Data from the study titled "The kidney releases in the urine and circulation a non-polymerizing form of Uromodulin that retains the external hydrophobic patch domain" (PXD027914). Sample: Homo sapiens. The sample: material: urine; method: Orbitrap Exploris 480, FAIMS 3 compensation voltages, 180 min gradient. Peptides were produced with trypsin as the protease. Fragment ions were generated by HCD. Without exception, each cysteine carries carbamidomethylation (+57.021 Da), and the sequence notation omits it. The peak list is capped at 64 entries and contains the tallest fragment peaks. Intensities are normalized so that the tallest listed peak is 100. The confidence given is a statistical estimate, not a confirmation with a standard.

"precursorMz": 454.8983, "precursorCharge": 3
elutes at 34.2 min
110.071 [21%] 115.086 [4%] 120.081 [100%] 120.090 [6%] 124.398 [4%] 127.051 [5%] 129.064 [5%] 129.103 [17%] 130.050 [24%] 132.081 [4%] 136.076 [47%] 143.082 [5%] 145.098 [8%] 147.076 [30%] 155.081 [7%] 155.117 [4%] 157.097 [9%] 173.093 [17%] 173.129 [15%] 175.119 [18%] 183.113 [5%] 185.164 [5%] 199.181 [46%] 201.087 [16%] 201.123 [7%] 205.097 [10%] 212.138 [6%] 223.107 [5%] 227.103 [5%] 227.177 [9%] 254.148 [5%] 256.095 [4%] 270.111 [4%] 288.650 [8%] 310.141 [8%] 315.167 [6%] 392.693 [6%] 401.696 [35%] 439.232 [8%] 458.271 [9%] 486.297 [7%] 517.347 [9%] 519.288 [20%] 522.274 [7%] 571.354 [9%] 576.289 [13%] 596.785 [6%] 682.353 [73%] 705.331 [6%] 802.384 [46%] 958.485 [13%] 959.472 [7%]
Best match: FGTVGVPEHTYR
Confidence: 0.99
Other candidates: none found
Modifications: none; Molecular formula: C62H91N17O18; Calculated mass: 1361.6728 Da; Error: +0.2 ppm; Explained intensity: 50%; Cleavages seen: 6 of 11; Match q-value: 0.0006; Species: Homo sapiens; Observed mass: 1361.673 Da; Peptide ends: one end was not made by the enzyme
Peak identities: 175.12 (y1), 439.23 (y3), 576.29 (y4), 288.65 (y4(2+)), 705.33 (y5), 802.38 (y6), 401.70 (y6(2+)), 205.10 (b2), 392.69 (y6-H2O(2+)), 129.10 (int VG-CO), 157.10 (int VG), 173.13 (int TV-CO), 183.11 (int TV-H2O), 201.12 (int TV), 227.10 (int PE), 254.15 (int GVP), 315.17 (int GTVG), 110.07 (immonium H), 120.08 (immonium F), 136.08 (immonium Y)